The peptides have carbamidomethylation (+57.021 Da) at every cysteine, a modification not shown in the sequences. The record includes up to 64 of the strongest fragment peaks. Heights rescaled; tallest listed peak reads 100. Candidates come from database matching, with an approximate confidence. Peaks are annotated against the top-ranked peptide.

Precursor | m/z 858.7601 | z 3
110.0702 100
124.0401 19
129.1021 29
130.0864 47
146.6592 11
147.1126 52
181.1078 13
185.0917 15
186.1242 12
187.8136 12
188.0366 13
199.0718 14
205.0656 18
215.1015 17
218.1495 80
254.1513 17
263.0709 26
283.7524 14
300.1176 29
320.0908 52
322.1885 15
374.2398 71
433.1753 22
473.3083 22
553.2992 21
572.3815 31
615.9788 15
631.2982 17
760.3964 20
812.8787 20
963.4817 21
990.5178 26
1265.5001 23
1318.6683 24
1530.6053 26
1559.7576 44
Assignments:
147.1126	y(1)
218.1495	y(2)
374.2398	y(4)
473.3083	y(5)
572.3815	y(6)
963.4817	y(9)
433.1753	b(4)
129.1021	y(1)-18
130.0864	y(1)-17
254.1513	b(3)-64
205.0656	int(GM[Oxidation])
215.1015	int(DV)
263.0709	int(M[Oxidation]D)
320.0908	int(GM[Oxidation]D)
322.1885	int(LAH)
110.0702	immonium H
Top hit: LGM[Oxidation]DVVLAHPEGYNVM[Oxidation]EDVVGVAK
Conf.: 0.90
Precursor mass error: +3.1 ppm | Intensity explained: 61% | Cleavages seen: 7 of 23 | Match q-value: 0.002 | Source protein: Knotted carbamoyltransferase YgeW (ygeW, A0A0B7GWW4) | Location: 217-240 | Precursor neutral mass: 2573.258 Da

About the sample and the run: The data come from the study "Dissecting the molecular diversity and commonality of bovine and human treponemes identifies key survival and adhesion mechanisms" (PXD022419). Sample conditions: material: cell pellet. enzyme=trypsin. What were the spectra measured on? Q Exactive.